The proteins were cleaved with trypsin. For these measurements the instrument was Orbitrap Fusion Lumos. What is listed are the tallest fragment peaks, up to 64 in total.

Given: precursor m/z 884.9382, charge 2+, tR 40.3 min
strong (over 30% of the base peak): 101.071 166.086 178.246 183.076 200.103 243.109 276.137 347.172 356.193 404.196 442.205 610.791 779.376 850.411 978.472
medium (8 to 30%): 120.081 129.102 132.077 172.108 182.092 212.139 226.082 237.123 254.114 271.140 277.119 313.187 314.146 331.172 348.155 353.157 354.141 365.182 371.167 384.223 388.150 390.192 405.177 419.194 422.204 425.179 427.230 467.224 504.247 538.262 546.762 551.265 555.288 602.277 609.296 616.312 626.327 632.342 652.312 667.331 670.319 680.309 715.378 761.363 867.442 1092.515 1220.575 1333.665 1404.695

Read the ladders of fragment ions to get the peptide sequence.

The precursor is at m/z 884.9382, its charge is 2+, and its neutral mass is 1767.862 Da.

y series, read from the C-terminus, starting from water plus a proton (19.018):
y1 166.086: +147.068 = F
y2 237.123: +71.037 = A
y3 365.182: +128.059 = Q
MH+ minus the last y ion: 1403.69 = a gap that this step does not resolve

Reading from the N-terminal end, the b series starts at a proton (1.007):
b2 276.137: +275.130 = a gap consistent with F + Q, or K + M(+15.99)
b3 404.196: +128.059 = Q
b4 551.265: +147.069 = F
b5 680.309: +129.044 = E
b6 779.376: +99.067 = V
b7 850.411: +71.035 = A
b8 978.472: +128.061 = Q
b9 1092.515: +114.043 = N
b10 1220.575: +128.060 = Q
b11 1333.665: +113.090 = L/I
b12 1404.695: +71.030 = A
Final b -> MH+ less water: 346.16 = a gap that this step does not resolve

From these steps alone: {275.130}QFEVAQNQLAQAF. L = Leu or Ile.

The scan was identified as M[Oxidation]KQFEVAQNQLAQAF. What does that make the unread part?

275.130: M[Oxidation]K, 275.130 by calculation
Its calculated mass is 1767.861 Da, and the precursor gives 1767.862.

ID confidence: high, 99%
Explained peaks: 101.071 [Imm-Q] | 120.081 [Imm-F] | 166.086 [y1] | 172.108 [internal AQ-CO] | 200.103 [internal AQ] | 212.139 [b2-CH4SO] | 237.123 [y2] | 243.109 [internal QN] | 271.140 [internal AQA] | 276.137 [b2] | 277.119 [internal FE] | 313.187 [internal QLA] | 314.146 [internal AQN] | 347.172 [y3-H2O] | 348.155 [y3-NH3] | 356.193 [internal NQL] | 365.182 [y3] | 371.167 [internal QNQ] | 384.223 [internal LAQA] | 404.196 [b3] | 405.177 [internal QFE] | 419.194 [y4-NH3] | 427.230 [internal NQLA] | 442.205 [internal AQNQ] | 504.247 [internal QFEV] | 546.762 [b9(2+)] | 551.265 [b4] | 602.277 [b10-NH3(2+)] | 610.791 [b10(2+)] | 616.312 [b5-CH4SO] | 652.312 [a5] | 667.331 [b11(2+)] | 680.309 [b5] | 715.378 [b6-CH4SO] | 761.363 [b6-H2O] | 779.376 [b6] | 850.411 [b7] | 978.472 [b8] | 1092.515 [b9] | 1220.575 [b10] | 1333.665 [b11] | 1404.695 [b12]